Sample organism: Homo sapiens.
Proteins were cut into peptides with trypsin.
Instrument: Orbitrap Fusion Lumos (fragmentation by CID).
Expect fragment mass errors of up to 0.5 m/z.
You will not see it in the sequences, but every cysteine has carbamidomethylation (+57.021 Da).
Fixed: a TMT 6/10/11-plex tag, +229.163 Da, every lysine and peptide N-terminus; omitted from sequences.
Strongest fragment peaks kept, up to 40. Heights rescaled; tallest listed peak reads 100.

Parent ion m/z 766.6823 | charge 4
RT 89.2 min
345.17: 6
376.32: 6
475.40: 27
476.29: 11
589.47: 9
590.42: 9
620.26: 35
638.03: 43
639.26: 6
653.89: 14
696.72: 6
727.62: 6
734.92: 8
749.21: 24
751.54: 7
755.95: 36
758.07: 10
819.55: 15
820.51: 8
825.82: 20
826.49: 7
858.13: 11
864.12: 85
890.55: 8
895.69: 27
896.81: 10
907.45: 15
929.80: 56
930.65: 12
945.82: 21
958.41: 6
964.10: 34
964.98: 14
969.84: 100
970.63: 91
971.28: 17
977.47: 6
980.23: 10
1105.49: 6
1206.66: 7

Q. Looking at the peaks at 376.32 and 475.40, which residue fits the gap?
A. The step is 99.08; valine (V) has residue mass 99.07 and matches it.

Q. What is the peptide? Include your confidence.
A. DMITEASQTPKEPTKEDVK
Estimated confidence: 99%

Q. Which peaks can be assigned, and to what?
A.
b1: 345.17
y1: 376.32
y2: 475.40
b3: 589.47
y10+++: 620.26
y7++: 638.03
y11+++: 653.89
y12+++: 696.72
y14+++: 749.21
b5: 819.55
b5 13C: 820.51
b17+++: 864.12
b6: 890.55
b12++: 895.69
y18+++: 907.45
y10++: 929.80
y11-H2O++: 971.28
b7: 977.47
y11++: 980.23
b8: 1105.49
b9: 1206.66